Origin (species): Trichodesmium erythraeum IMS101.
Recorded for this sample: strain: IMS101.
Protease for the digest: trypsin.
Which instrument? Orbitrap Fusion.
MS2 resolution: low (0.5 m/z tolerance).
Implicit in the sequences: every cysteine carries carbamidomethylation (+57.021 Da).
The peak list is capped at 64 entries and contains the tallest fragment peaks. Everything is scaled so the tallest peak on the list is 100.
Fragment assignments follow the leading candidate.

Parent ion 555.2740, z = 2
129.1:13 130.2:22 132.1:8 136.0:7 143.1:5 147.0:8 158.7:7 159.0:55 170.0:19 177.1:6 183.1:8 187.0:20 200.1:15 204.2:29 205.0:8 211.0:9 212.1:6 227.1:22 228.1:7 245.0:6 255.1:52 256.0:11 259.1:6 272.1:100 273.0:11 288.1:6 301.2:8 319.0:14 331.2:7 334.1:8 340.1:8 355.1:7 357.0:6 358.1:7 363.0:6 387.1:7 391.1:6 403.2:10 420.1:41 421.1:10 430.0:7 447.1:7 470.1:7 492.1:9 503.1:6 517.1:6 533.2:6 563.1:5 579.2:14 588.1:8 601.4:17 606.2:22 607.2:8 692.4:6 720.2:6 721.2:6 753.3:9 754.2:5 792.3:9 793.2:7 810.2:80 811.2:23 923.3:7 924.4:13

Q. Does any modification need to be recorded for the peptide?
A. None.

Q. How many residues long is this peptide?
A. Number of residues: 9.

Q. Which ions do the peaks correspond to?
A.
129.1 y1-H2O
147.0 y1
187.0 y2-NH3
204.2 y2
272.1 a2
301.2 y3-H2O
319.0 y3
357.0 b3
403.2 y4-NH3
420.1 y4
421.1 y4 M+1
588.1 y5-H2O
606.2 y5
607.2 y5 M+1
753.3 y6
754.2 y6 M+1
792.3 y7-H2O
810.2 y7
811.2 y7 M+1
923.3 y8

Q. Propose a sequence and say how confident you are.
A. WIGFWTDGK - 99%

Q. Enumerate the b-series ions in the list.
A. b3.

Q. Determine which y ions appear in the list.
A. y1, y2, y3, y4, y5, y6, y7 and y8.

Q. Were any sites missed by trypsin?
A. There are none.